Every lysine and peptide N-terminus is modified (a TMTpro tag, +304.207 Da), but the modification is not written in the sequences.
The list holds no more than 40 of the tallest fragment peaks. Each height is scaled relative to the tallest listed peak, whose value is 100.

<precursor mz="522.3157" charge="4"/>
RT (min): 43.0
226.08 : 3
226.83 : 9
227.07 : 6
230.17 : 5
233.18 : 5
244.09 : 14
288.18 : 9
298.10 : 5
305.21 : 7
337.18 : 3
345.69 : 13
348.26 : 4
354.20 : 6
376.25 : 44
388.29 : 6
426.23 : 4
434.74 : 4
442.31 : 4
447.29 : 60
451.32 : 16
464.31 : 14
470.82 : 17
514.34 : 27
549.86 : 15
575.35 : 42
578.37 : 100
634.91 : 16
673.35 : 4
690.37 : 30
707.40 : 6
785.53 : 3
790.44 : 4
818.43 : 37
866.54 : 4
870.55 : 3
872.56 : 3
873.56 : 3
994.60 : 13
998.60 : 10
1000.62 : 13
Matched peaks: int(QD) = 244.09 | whole tag = 305.21 | a(1)+ = 348.26 | b(1)+ = 376.25 | y(2)++ = 442.31 | b(2)+ = 447.29 | y(1)+ = 451.32 | y(3)++ = 470.82 | y(4)++ = 514.34 | y(5)++ = 549.86 | b(3)+ = 575.35 | y(6)++ = 578.37 | y(7)++ = 634.91 | b(4)-NH3+ = 673.35 | b(4)+ = 690.37 | a(5)+ = 790.44 | b(5)+ = 818.43
Peptide: AAQDQIGASGKK
Confidence in the match: 0.99
Mods: only the fixed ones; Elemental formula: C72[13C]21H159N19[15N]6O27; Calculated mass: 2085.2364 Da; Cleavages seen: 11 of 11; Protein match: oxoglutarate dehydrogenase (succinyl-transferring) (sucA, Q6MJP2); Neutral mass: 2085.234 Da; Order not fixed by the main ion series: none

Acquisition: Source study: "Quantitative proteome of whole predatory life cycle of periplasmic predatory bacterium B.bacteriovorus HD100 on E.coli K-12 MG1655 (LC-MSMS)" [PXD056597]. Source species: Bdellovibrio bacteriovorus HD100. Proteolysis: trypsin. Data were collected on Orbitrap Fusion Lumos.